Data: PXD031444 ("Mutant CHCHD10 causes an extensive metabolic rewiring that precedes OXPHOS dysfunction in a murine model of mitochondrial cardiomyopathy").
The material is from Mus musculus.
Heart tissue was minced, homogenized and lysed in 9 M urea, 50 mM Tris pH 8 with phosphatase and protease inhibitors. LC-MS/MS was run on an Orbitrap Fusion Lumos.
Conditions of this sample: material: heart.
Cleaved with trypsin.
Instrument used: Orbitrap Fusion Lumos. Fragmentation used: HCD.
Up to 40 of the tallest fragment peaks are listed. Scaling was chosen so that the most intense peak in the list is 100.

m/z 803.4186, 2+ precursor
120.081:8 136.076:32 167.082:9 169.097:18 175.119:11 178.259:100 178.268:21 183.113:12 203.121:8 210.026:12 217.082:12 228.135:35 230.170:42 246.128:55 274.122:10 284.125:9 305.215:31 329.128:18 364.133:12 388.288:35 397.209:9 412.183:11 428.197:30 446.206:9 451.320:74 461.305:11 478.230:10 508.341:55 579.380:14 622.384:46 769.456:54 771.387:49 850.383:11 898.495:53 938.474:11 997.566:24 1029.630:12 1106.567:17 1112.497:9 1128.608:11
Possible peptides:
  GAVYSMVEFNGK(+304.21)	very strong
Elemental formula: C66[13C]7H113N15[15N]2O21S; Calculated monoisotopic mass: 1604.8193 Da; Bond coverage: 8 of 11; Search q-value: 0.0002; From protein: DNA damage-binding protein 1 (Ddb1, Q3U1J4); Taxon: Mus musculus; Neutral mass: 1604.823 Da; Order taken from the database: G1-V3, Y4-S5
Annotation:
mz,ion
451.32,y1
508.34,y2
622.38,y3
769.46,y4
898.50,y5
997.57,y6
1128.61,y7
228.14,b3
478.23,b5
120.08,imm F
136.08,imm Y
305.22,cleaved tag